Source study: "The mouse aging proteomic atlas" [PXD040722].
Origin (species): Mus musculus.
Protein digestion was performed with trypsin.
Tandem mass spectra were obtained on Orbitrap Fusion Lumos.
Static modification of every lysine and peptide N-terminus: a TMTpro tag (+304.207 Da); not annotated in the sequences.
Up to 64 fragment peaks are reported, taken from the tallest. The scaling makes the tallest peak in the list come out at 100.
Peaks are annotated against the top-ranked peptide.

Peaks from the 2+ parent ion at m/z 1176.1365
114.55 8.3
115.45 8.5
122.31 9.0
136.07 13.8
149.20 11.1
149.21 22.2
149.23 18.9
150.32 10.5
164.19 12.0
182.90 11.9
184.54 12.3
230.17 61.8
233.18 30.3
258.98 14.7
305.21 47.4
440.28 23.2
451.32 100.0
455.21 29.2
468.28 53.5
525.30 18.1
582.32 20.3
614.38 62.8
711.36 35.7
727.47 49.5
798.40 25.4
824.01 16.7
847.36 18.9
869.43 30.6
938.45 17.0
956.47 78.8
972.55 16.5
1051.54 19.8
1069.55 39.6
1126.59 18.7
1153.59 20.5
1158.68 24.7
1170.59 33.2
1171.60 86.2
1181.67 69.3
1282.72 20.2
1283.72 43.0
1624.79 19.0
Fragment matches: y1 451.32, y2 614.38, y3 727.47, y7 1181.67, y8 1282.72, b1 468.28, b2 525.30, b3 582.32, b4 711.36, b5 798.40, b6 869.43, b7 956.47, b8 1069.55, b9 1170.59, b13 1624.79, b7-H2O 938.45, b8-H2O 1051.54, a1 440.28, PLED internal 455.21, immonium Y 136.07, cleaved tag 305.21
Peptide candidates:
1) YGGESASITPLEDLYK, probability 0.99
Chemical formula: C94[13C]14H169N19[15N]4O34; Monoisotopic mass: 2350.2553 Da; Matched intensity: 63%; From protein: Rab GDP dissociation inhibitor beta (Gdi2, Q61598); Residues: 39-54; Organism: Mus musculus; Measured neutral mass: 2350.258 Da; Termini: one end was not made by the enzyme; Residues the ladder does not order: P10-D13